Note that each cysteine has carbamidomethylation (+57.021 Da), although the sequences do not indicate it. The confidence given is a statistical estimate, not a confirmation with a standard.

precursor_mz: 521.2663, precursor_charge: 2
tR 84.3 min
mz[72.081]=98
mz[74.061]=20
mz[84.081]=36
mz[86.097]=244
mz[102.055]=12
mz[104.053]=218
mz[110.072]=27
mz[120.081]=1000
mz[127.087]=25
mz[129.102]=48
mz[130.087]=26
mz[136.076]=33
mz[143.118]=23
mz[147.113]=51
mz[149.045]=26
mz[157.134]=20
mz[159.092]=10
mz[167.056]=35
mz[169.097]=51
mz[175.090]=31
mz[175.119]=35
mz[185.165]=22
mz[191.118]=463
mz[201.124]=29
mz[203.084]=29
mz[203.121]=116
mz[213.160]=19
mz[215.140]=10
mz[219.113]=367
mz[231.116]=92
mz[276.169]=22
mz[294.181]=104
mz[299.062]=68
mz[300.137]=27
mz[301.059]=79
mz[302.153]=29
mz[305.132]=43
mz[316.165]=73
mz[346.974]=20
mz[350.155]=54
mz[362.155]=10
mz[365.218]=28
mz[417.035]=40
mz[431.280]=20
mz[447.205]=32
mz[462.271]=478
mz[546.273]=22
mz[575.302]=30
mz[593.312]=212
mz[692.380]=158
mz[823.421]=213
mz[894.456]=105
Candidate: FAMVMPAFK, 0.99
Monoisotopic mass: 1040.5187 Da; Order taken from the database: none
Fragment matches: 147.113 y1 | 294.181 y2 | 365.218 y3 | 462.271 y4 | 593.312 y5 | 692.380 y6 | 823.421 y7 | 894.456 y8 | 219.113 b2 | 350.155 b3 | 129.102 y1-H2O | 130.087 y1-NH3 | 276.169 y2-H2O | 191.118 a2 | 169.097 internal PA | 175.090 internal AM-CO | 203.084 internal AM | 203.121 internal MV-CO | 231.116 internal MV | 300.137 internal MPA | 302.153 internal AMV | 316.165 internal PAF | 362.155 internal MVM | 447.205 internal MPAF | 72.081 imm V | 84.081 imm K-NH3 | 104.053 imm M | 120.081 imm F

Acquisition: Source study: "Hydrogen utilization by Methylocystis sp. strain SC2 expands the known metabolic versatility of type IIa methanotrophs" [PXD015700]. Sample source (organism): Methylocystis hydrogenophila. The study tests whether the type IIa methanotroph Methylocystis sp. strain SC2 can use hydrogen together with methane to raise biomass and protein yield. Cultures were grown at different CH4/O2 ratios with or without added H2, and their proteomes were compared by label-free proteomics. Sample conditions: strain: SC2; material: cells. The peptides result from digestion with trypsin. Recorded on Q Exactive.